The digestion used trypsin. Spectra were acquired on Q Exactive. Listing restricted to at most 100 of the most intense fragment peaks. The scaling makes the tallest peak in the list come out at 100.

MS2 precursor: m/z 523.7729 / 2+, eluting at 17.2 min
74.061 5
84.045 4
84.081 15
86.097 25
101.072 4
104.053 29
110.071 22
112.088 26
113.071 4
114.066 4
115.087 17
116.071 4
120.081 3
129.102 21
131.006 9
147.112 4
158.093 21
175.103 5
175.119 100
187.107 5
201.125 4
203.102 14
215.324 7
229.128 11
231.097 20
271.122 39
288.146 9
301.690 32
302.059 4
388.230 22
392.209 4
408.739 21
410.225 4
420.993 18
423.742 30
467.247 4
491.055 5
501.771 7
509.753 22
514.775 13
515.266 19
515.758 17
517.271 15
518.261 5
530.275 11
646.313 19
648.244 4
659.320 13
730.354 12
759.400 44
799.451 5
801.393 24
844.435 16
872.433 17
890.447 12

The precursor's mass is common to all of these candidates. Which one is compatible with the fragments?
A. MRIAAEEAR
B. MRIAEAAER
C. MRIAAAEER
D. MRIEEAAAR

Choice D (MRIEEAAAR). b and y ions matched in the spectrum: 6 for A, 5 for B, 5 for C and 11 for D.

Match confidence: 99%
Peak annotations: 175.119 [y1], 388.230 [y4], 517.271 [y5], 646.313 [y6], 759.400 [y7], 288.146 [b2], 530.275 [b4], 659.320 [b5], 730.354 [b6], 801.393 [b7], 872.433 [b8], 158.093 [y1-NH3], 229.128 [y2-NH3], 271.122 [b2-NH3], 844.435 [a8], 514.775 [p-H2O(2+)], 515.266 [p-NH3(2+)], 84.045 [imm. E-H2O], 86.097 [imm. L/I], 104.053 [imm. M], 112.088 [imm. R-NH3]